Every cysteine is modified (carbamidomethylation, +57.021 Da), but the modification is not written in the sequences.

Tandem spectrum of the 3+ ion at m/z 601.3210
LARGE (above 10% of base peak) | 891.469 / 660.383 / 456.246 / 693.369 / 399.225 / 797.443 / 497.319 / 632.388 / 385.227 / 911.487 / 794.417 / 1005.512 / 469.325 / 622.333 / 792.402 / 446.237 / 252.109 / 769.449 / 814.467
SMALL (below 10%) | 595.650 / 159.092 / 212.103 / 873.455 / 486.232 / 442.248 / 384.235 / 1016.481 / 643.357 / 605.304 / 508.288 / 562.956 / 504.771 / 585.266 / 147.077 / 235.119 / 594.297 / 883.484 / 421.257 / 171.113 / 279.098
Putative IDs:
- RVQIYHNPTANSFRV (very high, 99%)
Elemental formula: C80H124N26O22
Theoretical neutral mass: 1800.9383 Da
Intensity explained: 83%
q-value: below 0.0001
From protein: Vasodilator-stimulated phosphoprotein (Vasp, P70460)
Position in protein: 35-49
Organism: Mus musculus
Observed mass: 1800.941 Da
Order taken from the database: R1-Q3, F13-V15
Marked peaks:
m/z 421.257: y3+
m/z 508.288: y4+
m/z 622.333: y5+
m/z 693.369: y6+
m/z 794.417: y7+
m/z 891.469: y8+
m/z 446.237: y8++
m/z 1005.512: y9+
m/z 384.235: b3+
m/z 497.319: b4+
m/z 660.383: b5+
m/z 797.443: b6+
m/z 399.225: b6++
m/z 911.487: b7+
m/z 456.246: b7++
m/z 504.771: b8++
m/z 605.304: y5-NH3+
m/z 873.455: y8-H2O+
m/z 643.357: b5-NH3+
m/z 469.325: a4+
m/z 632.388: a5+
m/z 769.449: a6+
m/z 595.650: p-NH3+++
m/z 212.103: internal NP
m/z 252.109: internal HN

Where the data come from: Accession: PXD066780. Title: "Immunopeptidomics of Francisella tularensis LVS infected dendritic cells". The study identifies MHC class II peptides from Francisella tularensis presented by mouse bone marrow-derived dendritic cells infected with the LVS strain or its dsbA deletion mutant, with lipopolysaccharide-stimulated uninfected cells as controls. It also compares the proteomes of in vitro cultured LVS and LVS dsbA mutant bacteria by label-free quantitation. Note that the peptides were measured with no protease digestion. Spectra were acquired on Q Exactive.